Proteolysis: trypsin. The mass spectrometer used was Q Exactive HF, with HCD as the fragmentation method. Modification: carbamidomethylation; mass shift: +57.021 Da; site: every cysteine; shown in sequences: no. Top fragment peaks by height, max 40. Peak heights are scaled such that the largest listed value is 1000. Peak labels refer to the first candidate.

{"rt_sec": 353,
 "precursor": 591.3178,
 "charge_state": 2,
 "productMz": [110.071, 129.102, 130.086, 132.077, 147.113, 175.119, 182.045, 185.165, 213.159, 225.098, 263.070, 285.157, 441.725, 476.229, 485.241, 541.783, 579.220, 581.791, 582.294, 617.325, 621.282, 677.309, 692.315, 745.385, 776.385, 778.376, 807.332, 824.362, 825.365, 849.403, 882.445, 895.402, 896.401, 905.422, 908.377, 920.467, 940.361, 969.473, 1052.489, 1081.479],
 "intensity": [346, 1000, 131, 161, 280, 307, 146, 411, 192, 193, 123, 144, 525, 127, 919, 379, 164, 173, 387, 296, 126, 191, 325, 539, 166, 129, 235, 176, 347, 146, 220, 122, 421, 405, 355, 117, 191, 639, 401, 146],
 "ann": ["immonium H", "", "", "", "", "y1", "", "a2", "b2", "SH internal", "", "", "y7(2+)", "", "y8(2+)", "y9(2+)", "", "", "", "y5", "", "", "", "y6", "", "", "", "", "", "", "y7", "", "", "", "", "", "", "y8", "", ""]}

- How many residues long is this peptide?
  The peptide has 10 residues.

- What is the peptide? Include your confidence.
  1. VLSHQEEIAR - almost certain, 99%

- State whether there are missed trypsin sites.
  No site was missed.

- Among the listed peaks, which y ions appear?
  y1, y5, y6, y7, y8 and y9.

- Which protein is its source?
  B30.2/SPRY domain-containing protein (si:ch211-14a17.10, A0A8D3E3G7), residues 882 to 891 (not unique: other genes encoding it, 1).

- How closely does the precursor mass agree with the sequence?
  Compared with the calculated m/z (591.3173), the error amounts to +0.9 ppm.